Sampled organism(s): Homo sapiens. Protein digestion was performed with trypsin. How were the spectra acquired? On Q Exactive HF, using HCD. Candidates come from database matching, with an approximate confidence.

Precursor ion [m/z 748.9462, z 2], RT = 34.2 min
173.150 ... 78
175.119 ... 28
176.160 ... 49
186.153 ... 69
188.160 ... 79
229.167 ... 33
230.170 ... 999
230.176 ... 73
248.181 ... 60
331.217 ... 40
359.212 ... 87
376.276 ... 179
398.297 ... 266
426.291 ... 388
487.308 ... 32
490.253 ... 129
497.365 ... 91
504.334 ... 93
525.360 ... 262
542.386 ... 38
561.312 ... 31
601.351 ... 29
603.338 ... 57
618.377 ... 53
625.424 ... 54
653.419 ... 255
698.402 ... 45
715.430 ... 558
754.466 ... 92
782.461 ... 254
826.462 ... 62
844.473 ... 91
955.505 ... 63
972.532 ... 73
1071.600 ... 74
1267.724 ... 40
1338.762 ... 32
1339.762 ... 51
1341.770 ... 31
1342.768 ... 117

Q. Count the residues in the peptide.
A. 9 residues.

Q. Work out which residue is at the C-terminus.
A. Lysine (K)

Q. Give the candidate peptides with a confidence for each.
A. [+229.1629]-PVVQEPNQK[+229.1629]
Reliability: 0.99

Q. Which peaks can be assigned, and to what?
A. cleaved tag at 230.170; y1 at 376.276; a2 at 398.297; b2 at 426.291; y2-NH3 at 487.308; a3 at 497.365; y2 at 504.334; b3 at 525.360; y3-NH3 at 601.351; y3 at 618.377; a4 at 625.424; b4 at 653.419; y4-NH3 at 698.402; y4 at 715.430; a5 at 754.466; b5 at 782.461; y5-H2O at 826.462; y5 at 844.473; y6-NH3 at 955.505; y6 at 972.532; y7 at 1071.600

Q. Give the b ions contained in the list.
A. b2, b3, b4 and b5.

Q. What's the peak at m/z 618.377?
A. m/z 618.377 is labelled y3, which refers to the last 3 residues (NQK), charge 1+.